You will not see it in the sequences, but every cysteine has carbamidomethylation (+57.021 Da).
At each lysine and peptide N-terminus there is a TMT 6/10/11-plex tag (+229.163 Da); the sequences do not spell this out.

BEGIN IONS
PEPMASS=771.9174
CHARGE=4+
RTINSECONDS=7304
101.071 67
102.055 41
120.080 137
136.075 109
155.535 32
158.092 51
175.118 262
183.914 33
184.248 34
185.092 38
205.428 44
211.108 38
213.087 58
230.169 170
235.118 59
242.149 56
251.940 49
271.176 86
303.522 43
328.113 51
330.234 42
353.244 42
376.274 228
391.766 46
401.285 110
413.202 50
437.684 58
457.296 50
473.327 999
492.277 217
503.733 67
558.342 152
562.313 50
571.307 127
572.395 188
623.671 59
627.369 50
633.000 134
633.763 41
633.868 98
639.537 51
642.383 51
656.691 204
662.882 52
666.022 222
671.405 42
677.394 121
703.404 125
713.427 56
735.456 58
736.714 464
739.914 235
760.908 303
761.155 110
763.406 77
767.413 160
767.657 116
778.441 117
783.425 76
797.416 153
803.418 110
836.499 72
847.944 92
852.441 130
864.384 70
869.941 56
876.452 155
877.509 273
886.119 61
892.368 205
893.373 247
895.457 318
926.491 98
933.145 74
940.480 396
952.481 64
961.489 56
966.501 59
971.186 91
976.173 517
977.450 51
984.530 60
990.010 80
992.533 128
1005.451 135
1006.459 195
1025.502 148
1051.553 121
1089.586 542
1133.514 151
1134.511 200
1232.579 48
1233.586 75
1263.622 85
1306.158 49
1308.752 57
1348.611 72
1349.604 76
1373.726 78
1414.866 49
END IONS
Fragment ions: 175.118 y1 | 401.285 y3 | 677.394 y5 | 778.441 y6 | 877.509 y7 | 992.533 y8 | 1089.586 y9 | 1373.726 y12 | 966.501 y16 2+ | 1051.553 y18 2+ | 457.296 b3 | 558.342 b4 | 492.277 b8 2+ | 633.868 b11 2+ | 571.307 b14 3+ | 633.000 b16 3+ | 666.022 b17 3+ | 736.714 b19 3+ | 803.418 b21 3+ | 852.441 b22 3+ | 895.457 b23 3+ | 933.145 b24 3+ | 158.092 y1-NH3 | 271.176 y2-NH3 | 1306.158 y23-NH3 2+ | 703.404 b12-NH3 2+ | 783.425 b13-NH3 2+ | 847.944 b14-NH3 2+ | 876.452 b15-NH3 2+ | 940.480 b16-NH3 2+ | 990.010 b17-NH3 2+ | 330.234 a2 | 767.413 precursor-H2O 4+ | 767.657 precursor-NH3 4+ | 185.092 int. PD-CO | 213.087 int. PD | 413.202 int. PDVT | 101.071 Imm-Q | 102.055 Imm-E | 120.080 Imm-F | 230.169 tag ion
Candidate: GAVTPGRDAVLRCEGQVPDVTFELLR 99%
PTMs: only the fixed ones
Formula: C131[13C]4H223N38[15N]O41S
Error: +0.5 ppm
Matched intensity: 47%
Cleavages seen: 16 of 25
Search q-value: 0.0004
Species: Felis catus
Neutral mass: 3083.640 Da
Order not fixed by the main ion series: G1-V3, P5-D8, A9-V10, R12-E14, G15-Q16

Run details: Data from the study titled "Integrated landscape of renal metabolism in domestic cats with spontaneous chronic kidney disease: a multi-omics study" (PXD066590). The sample material stems from Felis catus. Sample conditions: material: kidney medulla. The peptides come from proteins digested with trypsin. The mass spectrometer used for acquisition was Orbitrap Fusion Lumos.